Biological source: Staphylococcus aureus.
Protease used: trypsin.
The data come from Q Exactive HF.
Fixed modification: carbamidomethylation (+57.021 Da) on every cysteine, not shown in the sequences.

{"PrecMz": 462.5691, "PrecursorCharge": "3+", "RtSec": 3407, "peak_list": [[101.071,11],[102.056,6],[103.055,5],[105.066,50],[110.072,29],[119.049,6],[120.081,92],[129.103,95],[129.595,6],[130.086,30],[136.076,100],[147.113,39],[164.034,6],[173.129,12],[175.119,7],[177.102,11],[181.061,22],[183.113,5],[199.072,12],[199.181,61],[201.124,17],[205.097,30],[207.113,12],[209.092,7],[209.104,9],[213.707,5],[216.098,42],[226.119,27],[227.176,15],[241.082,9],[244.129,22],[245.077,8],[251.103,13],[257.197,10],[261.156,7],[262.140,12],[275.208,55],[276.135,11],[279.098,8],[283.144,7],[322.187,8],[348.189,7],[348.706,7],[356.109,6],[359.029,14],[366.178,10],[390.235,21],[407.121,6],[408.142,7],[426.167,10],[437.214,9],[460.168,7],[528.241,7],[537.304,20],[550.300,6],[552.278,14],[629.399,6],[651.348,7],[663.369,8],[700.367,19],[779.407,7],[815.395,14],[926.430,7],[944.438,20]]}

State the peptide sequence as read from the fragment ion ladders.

A neutral mass of 1384.685 Da follows from the precursor at m/z 462.5691 with charge 3+.

y fragments, read from the C-terminus, starting with one water and one proton (19.018):
y1 147.113: +128.095 = K
y2 275.208: +128.095 = K
y3 390.235: +115.027 = D
y4 537.304: +147.069 = F
y5 700.367: +163.063 = Y
y6 815.395: +115.028 = D
y7 944.438: +129.043 = E
MH+ - last y ion: 441.25 = a gap (residues unknown)

Reading, N- to C-terminus: (441.25 Da)EDYFDKK (unresolved stretches are given as masses).

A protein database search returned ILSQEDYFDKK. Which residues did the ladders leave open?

ILSQ weighs 441.259, for the gap of 441.25.
The whole peptide comes to 1384.687 Da, against 1384.685 measured.

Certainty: near certain, 99%
Marked peaks: 136.076 Y immonium; 129.103 y1-H2O; 120.081 F immonium; 199.181 a2; 275.208 y2; 216.098 SQ internal; 147.113 y1; 130.086 y1-NH3; 244.129 DK internal; 390.235 y3; 537.304 y4; 944.438 y7; 700.367 y5; 201.124 LS internal; 227.176 b2; 815.395 y6; 251.103 DY-CO internal; 173.129 LS-CO internal; 101.071 Q immonium; 257.197 y2-H2O; 426.167 DYF internal; 245.077 ED internal; 279.098 DY internal; 408.142 EDY internal; 460.168 SQED internal; 528.241 y8-NH3(2+); 926.430 y7-H2O; 129.595 y2-NH3(2+); 102.056 E immonium; 183.113 LS-H2O internal